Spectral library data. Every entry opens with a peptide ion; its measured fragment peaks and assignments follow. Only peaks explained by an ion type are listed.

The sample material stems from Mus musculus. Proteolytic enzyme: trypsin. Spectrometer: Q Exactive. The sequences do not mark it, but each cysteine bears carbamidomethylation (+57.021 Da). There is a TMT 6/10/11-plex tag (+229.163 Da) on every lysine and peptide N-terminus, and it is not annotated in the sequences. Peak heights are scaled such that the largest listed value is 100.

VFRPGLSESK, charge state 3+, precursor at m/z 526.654
m/z 102.06 (I 10) E immonium
m/z 112.09 (I 8) R-NH3 immonium
m/z 120.08 (I 12) F immonium
m/z 230.17 (I 100) cleaved tag
m/z 301.24 (I 12) a1
m/z 316.71 (I 24) b3^2
m/z 329.24 (I 19) b1
m/z 376.28 (I 90) y1
m/z 385.23 (I 9) b5-NH3^2
m/z 463.31 (I 44) y2
m/z 473.78 (I 9) y7^2
m/z 520.65 (I 11) precursor-H2O^3
m/z 558.33 (I 17) b8^2
m/z 592.35 (I 38) y3
m/z 615.39 (I 18) b3-NH3
m/z 625.36 (I 13) y9^2
m/z 679.38 (I 43) y4
m/z 769.46 (I 28) b5-NH3
m/z 882.54 (I 9) b6-NH3
m/z 946.54 (I 14) y7
Chance of being right: 99%

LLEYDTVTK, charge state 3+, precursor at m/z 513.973
m/z 102.06 (I 2) E immonium
m/z 136.08 (I 26) Y immonium
m/z 173.13 (I 7) int. TV-CO
m/z 189.09 (I 2) int. DT-CO
m/z 199.07 (I 5) int. DT-H2O
m/z 201.12 (I 2) int. TV
m/z 217.08 (I 2) int. DT
m/z 230.17 (I 17) cleaved tag
m/z 239.17 (I 2) y2^2
m/z 279.10 (I 6) int. YD
m/z 279.70 (I 1) y3-H2O^2
m/z 315.26 (I 4) a1
m/z 330.22 (I 1) y4-H2O^2
m/z 343.25 (I 10) b1
m/z 376.28 (I 30) y1
m/z 428.34 (I 1) a2
m/z 456.34 (I 13) b2
m/z 459.32 (I 2) y2-H2O
m/z 477.32 (I 100) y2
m/z 557.39 (I 4) a3
m/z 558.39 (I 3) y3-H2O
m/z 576.39 (I 13) y3
m/z 585.38 (I 45) b3
m/z 659.43 (I 2) y4-H2O
m/z 677.44 (I 4) y4
m/z 730.43 (I 2) b4-H2O
m/z 748.45 (I 16) b4
m/z 774.45 (I 2) y5-H2O
m/z 792.47 (I 2) y5
m/z 845.46 (I 1) b5-H2O
m/z 863.47 (I 32) b5
m/z 936.53 (I 3) a6
m/z 946.51 (I 18) b6-H2O
m/z 964.52 (I 12) b6
Chance of being right: 99%

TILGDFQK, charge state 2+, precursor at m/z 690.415
m/z 120.08 (I 5) F immonium
m/z 230.17 (I 100) cleaved tag
m/z 303.22 (I 14) a1
m/z 331.22 (I 43) b1
m/z 376.27 (I 42) y1
m/z 416.31 (I 9) a2
m/z 444.30 (I 43) b2
m/z 504.34 (I 12) y2
m/z 557.39 (I 28) b3
m/z 614.41 (I 8) b4
m/z 651.40 (I 58) y3
m/z 681.42 (I 23) precursor-H2O^2
m/z 681.91 (I 27) precursor-NH3^2
m/z 729.44 (I 51) b5
m/z 766.43 (I 7) y4
m/z 823.46 (I 39) y5
m/z 876.51 (I 7) b6
m/z 936.53 (I 24) y6
m/z 1004.57 (I 9) b7
m/z 1049.62 (I 25) y7
Chance of being right: 99%

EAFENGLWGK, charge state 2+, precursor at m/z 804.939
m/z 120.08 (I 15) F immonium
m/z 230.17 (I 100) cleaved tag
m/z 331.22 (I 11) a1
m/z 359.21 (I 47) b1
m/z 376.28 (I 40) y1
m/z 402.26 (I 13) a2
m/z 430.25 (I 39) b2
m/z 433.30 (I 53) y2
m/z 577.32 (I 19) b3
m/z 619.38 (I 36) y3
m/z 706.37 (I 31) b4
m/z 732.45 (I 10) y4
m/z 789.49 (I 24) y5
m/z 795.93 (I 20) precursor-H2O^2
m/z 796.43 (I 56) precursor-NH3^2
m/z 820.40 (I 17) b5
m/z 877.43 (I 24) b6
m/z 903.53 (I 20) y6
m/z 962.52 (I 12) a7
m/z 990.51 (I 33) b7
m/z 1176.59 (I 11) b8
m/z 1179.63 (I 14) y8
m/z 1250.68 (I 14) y9
Chance of being right: 99%

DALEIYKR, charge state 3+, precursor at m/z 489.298
m/z 102.06 (I 11) E immonium
m/z 112.09 (I 12) R-NH3 immonium
m/z 136.08 (I 59) Y immonium
m/z 157.11 (I 4) y1-H2O
m/z 158.09 (I 20) y1-NH3
m/z 175.12 (I 96) y1
m/z 230.17 (I 66) cleaved tag
m/z 339.71 (I 6) y3-NH3^2
m/z 345.20 (I 26) b1
m/z 348.22 (I 5) y3^2
m/z 388.24 (I 9) a2
m/z 396.26 (I 4) y4-NH3^2
m/z 404.77 (I 100) y4^2
m/z 416.24 (I 25) b2
m/z 483.29 (I 7) precursor-H2O^3
m/z 501.32 (I 5) a3
m/z 515.35 (I 20) y2-NH3
m/z 525.83 (I 4) y6^2
m/z 529.32 (I 38) b3
m/z 561.35 (I 46) y7^2
m/z 630.36 (I 9) a4
m/z 646.39 (I 39) b7^2
m/z 658.36 (I 94) b4
m/z 678.41 (I 30) y3-NH3
m/z 771.45 (I 18) b5
m/z 791.50 (I 6) y4-NH3
m/z 934.50 (I 6) b6
Chance of being right: 99%